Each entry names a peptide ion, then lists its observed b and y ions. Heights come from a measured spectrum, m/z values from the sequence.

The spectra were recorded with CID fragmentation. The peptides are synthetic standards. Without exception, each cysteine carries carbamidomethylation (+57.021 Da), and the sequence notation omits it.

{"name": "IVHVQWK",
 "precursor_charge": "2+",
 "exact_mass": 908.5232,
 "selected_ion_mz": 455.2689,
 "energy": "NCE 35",
 "mz_array": [147.1128, 213.1598, 225.1472, 280.6632, 289.1765, 333.1921, 349.1927, 350.2187, 382.2161, 398.7269, 449.2871, 461.2507, 560.3191, 577.3456, 697.3780, 763.4250, 796.4464],
 "intensity_array": [0.01, 0.06, 0.01, 0.01, 0.01, 0.03, 1.00, 0.14, 0.01, 0.14, 0.01, 0.02, 0.17, 0.03, 0.41, 0.03, 0.02],
 "ion": ["y1", "b2", "b4++", "y4++", "b5++", "y2", "y5++", "b3", "b6++", "y6++", "b4", "y3", "y4", "b5", "y5", "b6", "y6"]}

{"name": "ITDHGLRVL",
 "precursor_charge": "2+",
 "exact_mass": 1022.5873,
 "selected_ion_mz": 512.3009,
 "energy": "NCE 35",
 "mz_array": [215.1390, 231.1703, 234.1161, 279.1921, 319.1689, 330.1660, 347.7216, 387.2714, 397.2194, 405.2350, 446.7536, 455.7589, 467.2249, 500.3555, 524.2463, 557.3770, 637.3304, 694.4359, 793.4315, 809.4628, 892.4999, 910.5105],
 "intensity_array": [0.05, 0.02, 0.01, 0.01, 0.01, 0.02, 0.60, 0.23, 0.38, 0.58, 0.63, 1.00, 0.13, 0.12, 0.04, 0.75, 0.05, 0.25, 0.04, 0.29, 0.02, 0.06],
 "ion": ["b2", "y2", "b4++", "y5++", "b6++", "b3", "y6++", "y3", "b7++", "y7++", "b8++", "y8++", "b4", "y4", "b5", "y5", "b6", "y6", "b7", "y7", "b8", "y8"]}

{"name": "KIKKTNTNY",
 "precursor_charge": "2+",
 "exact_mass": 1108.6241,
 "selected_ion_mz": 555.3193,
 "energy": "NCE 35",
 "mz_array": [242.1863, 296.1241, 397.1718, 511.2147, 612.2624, 740.3574, 814.5145, 868.4523, 928.5574],
 "intensity_array": [0.32, 0.16, 0.20, 1.00, 0.18, 0.11, 0.19, 0.15, 0.23],
 "ion": ["b2", "y2", "y3", "y4", "y5", "y6", "b7", "y7", "b8"]}

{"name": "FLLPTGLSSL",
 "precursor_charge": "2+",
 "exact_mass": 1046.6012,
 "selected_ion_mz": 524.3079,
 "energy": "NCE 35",
 "mz_array": [219.1339, 261.1598, 306.1660, 374.2438, 419.2500, 471.2966, 476.2715, 572.3442, 577.3192, 629.3657, 674.3719, 742.4498, 787.4560, 829.4818, 900.5400, 916.5139],
 "intensity_array": [0.05, 0.28, 0.18, 0.49, 0.03, 0.03, 0.08, 0.06, 0.03, 0.02, 1.00, 0.36, 0.03, 0.09, 0.01, 0.06],
 "ion": ["y2", "b2", "y3", "b3", "y4", "b4", "y5", "b5", "y6", "b6", "y7", "b7", "y8", "b8", "y9", "b9"]}

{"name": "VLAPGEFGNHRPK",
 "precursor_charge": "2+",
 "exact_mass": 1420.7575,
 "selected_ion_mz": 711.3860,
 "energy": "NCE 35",
 "mz_array": [213.1598, 244.1656, 284.1969, 381.2496, 400.2667, 428.2328, 438.2711, 492.7541, 521.2649, 537.3256, 567.3137, 569.7913, 589.8069, 605.3098, 638.3333, 651.3685, 661.8518, 714.3821, 771.4036, 855.4584, 885.4465, 984.5010, 1022.5054, 1041.5225, 1138.5752, 1178.6066, 1209.6123, 1275.6593, 1322.6964],
 "intensity_array": [0.03, 0.04, 0.06, 0.01, 0.05, 0.02, 0.01, 0.01, 0.04, 0.05, 0.03, 1.00, 0.04, 0.35, 0.02, 0.02, 0.08, 0.01, 0.01, 0.13, 0.01, 0.02, 0.03, 0.03, 0.19, 0.11, 0.04, 0.01, 0.01],
 "ion": ["b2", "y2", "b3", "b4", "y3", "y7++", "b5", "y8++", "y9++", "y4", "b6", "y10++", "b11++", "y11++", "b12++", "y5", "y12++", "b7", "b8", "y7", "b9", "y8", "b10", "y9", "y10", "b11", "y11", "b12", "y12"]}

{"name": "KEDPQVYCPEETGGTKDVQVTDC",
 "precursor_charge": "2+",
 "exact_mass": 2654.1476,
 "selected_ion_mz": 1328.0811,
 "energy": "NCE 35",
 "mz_array": [373.1718, 395.1231, 470.2245, 494.1915, 590.2692, 598.2831, 622.2501, 688.2953, 697.3515, 705.3143, 721.3185, 767.3300, 818.3619, 836.3455, 846.3645, 860.4149, 898.3773, 910.4120, 964.4404, 967.9255, 1017.4597, 1020.4455, 1029.4431, 1065.4882, 1081.4890, 1093.4724, 1117.4983, 1122.5095, 1131.0232, 1141.9988, 1179.5310, 1181.5470, 1199.5123, 1239.0604, 1246.5409, 1264.0336, 1280.5787, 1375.5835, 1409.6213, 1476.6311, 1533.6526, 1538.6639, 1590.6741, 1635.7167, 1691.7218, 1795.7473, 1819.8167, 1934.8436, 1958.8107],
 "intensity_array": [0.01, 0.01, 0.01, 0.01, 0.01, 0.02, 0.02, 0.01, 0.09, 0.01, 0.03, 0.01, 0.01, 0.01, 0.01, 0.13, 0.01, 0.01, 0.03, 0.01, 0.03, 0.19, 0.01, 0.02, 0.07, 0.01, 0.03, 0.07, 0.17, 1.00, 0.07, 0.10, 0.02, 0.66, 0.06, 0.02, 0.11, 0.07, 0.04, 0.04, 0.02, 0.01, 0.01, 0.24, 0.02, 0.11, 0.03, 0.05, 0.09],
 "ion": ["b3", "y3", "b4", "y4", "y11++", "b5", "y5", "b11++", "b6", "y13++", "y6", "b13++", "y15++", "y7", "b15++", "b7", "y16++", "b16++", "y8", "b17++", "b18++", "b8", "y18++", "y9", "b19++", "y19++", "b9", "y10", "b20++", "y20++", "y11", "b21++", "y21++", "b22++", "b10", "y22++", "y12", "b11", "y13", "b12", "b13", "y14", "b14", "y15", "b15", "y16", "b16", "b17", "y17"]}

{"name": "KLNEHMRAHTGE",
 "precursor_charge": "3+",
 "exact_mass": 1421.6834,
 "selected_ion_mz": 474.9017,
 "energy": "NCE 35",
 "mz_array": [148.0604, 205.0819, 222.0979, 242.1863, 243.1396, 257.6164, 306.1296, 311.6690, 356.2292, 401.1872, 443.1885, 455.2398, 485.2718, 490.7584, 514.2256, 534.2380, 559.2878, 591.2595, 609.8116, 622.3307, 638.3224, 647.8015, 670.3267, 801.3672, 909.4724, 980.5095],
 "intensity_array": [0.10, 0.07, 0.01, 0.01, 0.01, 0.01, 0.18, 0.04, 0.01, 0.20, 0.09, 0.31, 0.04, 0.02, 0.07, 0.08, 0.77, 0.55, 0.18, 0.03, 0.41, 1.00, 0.04, 0.01, 0.01, 0.01],
 "ion": ["y1", "y2", "y4++", "b2", "b4++", "y5++", "y3", "b5++", "b3", "y7++", "y4", "b7++", "b4", "b8++", "y5", "y9++", "b9++", "y10++", "b10++", "b5", "b11++", "y11++", "y6", "y7", "b7", "b8"]}